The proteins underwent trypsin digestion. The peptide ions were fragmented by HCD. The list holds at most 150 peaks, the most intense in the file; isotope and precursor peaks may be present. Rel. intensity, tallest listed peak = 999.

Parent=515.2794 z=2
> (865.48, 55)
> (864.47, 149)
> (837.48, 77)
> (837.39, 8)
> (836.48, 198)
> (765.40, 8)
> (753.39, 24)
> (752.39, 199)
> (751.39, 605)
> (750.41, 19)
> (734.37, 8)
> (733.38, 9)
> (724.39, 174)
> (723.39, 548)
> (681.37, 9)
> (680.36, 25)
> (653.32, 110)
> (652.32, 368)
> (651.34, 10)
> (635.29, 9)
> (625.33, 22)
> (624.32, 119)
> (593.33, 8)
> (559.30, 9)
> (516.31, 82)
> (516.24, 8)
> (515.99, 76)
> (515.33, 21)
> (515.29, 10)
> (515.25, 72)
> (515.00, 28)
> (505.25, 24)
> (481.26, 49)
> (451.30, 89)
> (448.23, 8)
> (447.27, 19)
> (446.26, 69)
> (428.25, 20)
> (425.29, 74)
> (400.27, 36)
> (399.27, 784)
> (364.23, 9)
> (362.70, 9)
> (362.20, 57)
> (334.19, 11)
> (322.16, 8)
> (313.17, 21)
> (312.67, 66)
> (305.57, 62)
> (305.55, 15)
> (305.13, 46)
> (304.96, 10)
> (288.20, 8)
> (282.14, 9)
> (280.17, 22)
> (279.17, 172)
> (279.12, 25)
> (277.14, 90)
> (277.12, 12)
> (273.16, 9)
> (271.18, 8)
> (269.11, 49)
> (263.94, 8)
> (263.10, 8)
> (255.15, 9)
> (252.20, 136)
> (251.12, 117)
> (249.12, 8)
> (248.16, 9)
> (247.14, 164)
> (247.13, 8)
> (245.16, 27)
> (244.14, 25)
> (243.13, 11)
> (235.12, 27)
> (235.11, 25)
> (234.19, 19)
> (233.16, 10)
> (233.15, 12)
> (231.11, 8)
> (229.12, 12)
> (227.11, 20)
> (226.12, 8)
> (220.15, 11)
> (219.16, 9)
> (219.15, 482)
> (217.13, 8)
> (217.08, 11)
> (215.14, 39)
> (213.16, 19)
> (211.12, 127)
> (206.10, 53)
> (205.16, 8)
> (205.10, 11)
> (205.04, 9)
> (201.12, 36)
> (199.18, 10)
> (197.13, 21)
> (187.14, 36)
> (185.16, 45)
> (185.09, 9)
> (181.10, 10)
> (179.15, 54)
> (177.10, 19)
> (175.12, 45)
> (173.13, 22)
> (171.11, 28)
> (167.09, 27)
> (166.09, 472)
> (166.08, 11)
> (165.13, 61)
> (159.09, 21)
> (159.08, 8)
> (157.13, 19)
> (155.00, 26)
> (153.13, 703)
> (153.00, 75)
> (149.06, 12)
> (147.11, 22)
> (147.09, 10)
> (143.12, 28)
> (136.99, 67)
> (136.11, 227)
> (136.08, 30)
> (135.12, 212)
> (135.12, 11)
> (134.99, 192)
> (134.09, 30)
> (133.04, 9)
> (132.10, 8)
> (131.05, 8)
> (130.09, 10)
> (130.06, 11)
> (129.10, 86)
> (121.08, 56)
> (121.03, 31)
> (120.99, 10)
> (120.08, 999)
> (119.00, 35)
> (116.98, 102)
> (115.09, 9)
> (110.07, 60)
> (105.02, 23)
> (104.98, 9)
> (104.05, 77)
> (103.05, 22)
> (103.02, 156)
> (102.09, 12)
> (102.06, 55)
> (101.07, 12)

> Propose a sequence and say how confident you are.
SRGFGFVLF
Conf.: 0.95

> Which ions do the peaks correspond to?
120.08 is Imm-F, 751.39 is b7, 723.39 is a7, 166.09 is y1, 652.32 is b6, 752.39 is b7 13C, 836.48 is a8, 724.39 is a7 13C, 279.17 is y2, 864.47 is b8, 624.32 is a6, 653.32 is b6 13C, 837.48 is a8 13C, 121.08 is Imm-F 13C, 865.48 is b8 13C, 167.09 is y1 13C, 244.14 is b2, 753.39 is b7 13C2, 505.25 is b5, 625.33 is a6 13C, 280.17 is y2 13C, 227.11 is b2-17, 733.38 is b7-18, 635.29 is b6-17, 448.23 is b4, 734.37 is b7-17

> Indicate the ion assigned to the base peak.
mz=120.08; ion=Imm-F; description=the immonium ion of phenylalanine

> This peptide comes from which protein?
Heterogeneous nuclear ribonucleoprotein D-like (Hnrnpdl, Q9Z130), residues 69 to 77; the same sequence is also encoded elsewhere (other genes: 2).

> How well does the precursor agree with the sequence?
m/z (calc) = 515.2795; error = -0.1 ppm.